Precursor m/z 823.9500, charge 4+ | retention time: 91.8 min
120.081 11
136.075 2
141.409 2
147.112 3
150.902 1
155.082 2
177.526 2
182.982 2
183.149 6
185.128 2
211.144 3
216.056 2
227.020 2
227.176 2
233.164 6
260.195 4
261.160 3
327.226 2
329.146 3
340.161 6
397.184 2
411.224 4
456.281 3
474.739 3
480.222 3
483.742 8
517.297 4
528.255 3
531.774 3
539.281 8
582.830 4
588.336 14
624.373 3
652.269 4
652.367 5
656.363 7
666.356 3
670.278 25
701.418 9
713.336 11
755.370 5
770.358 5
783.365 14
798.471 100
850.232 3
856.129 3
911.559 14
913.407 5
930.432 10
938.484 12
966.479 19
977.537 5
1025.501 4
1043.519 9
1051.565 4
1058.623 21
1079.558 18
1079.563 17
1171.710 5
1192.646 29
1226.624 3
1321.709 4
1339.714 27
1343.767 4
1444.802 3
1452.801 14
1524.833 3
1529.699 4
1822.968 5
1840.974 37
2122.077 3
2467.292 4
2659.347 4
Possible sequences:
1. YHQVGQGPVLIFIPGANGTGDIFLPLAEQLK | very high
Elemental formula: C154H238N38O42
Error: +1.6 ppm
Bonds covered: 19 of 30
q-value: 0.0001
Residues the ladder does not order: Y1-V4, G5-Q6, P8-V9, P14-G18, G20-D21, E28-Q29
Fragment annotation: 120.081 (imm(F)), 136.075 (imm(Y)), 147.112 (y1), 155.082 (internal GP), 183.149 (internal IP-CO), 185.128 (internal LA), 211.144 (internal IP), 227.176 (internal LI), 233.164 (internal IF-CO), 260.195 (y2), 261.160 (internal IF), 329.146 (internal AEQ), 340.161 (internal GQGP), 397.184 (internal PGANG), 411.224 (internal PLAE), 456.281 (y8^2), 474.739 (b9-H2O^2), 483.742 (b9^2), 517.297 (y4), 528.255 (b4), 531.774 (b10-NH3^2), 539.281 (internal PLAEQ), 588.336 (y5), 652.367 (internal PLAEQL), 701.418 (y6), 713.336 (b6), 770.358 (b7), 798.471 (y7), 911.559 (y8), 938.484 (a9), 966.479 (b9), 977.537 (y19^2), 1051.565 (a10), 1058.623 (y9), 1079.563 (b10), 1171.710 (y10), 1192.646 (b11), 1321.709 (b12-H2O), 1339.714 (b12), 1343.767 (y12), 1444.802 (y13), 1452.801 (b13), 1822.968 (y18-H2O), 1840.974 (y18), 2122.077 (b21)

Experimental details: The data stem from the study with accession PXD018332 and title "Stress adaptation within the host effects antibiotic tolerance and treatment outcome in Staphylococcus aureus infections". The origin of the sample is Staphylococcus aureus. The study asks how host-mediated stress (acidic pH, neutrophils, murine abscesses) and antibiotic treatment promote antibiotic-tolerant persisters in Staphylococcus aureus. Proteomics of insoluble protein fractions was used to link protein aggregation with dormancy and regrowth. Sample details: extract: insoluble protein fraction, trypsin digest. Digested with trypsin. These spectra were measured on Q Exactive.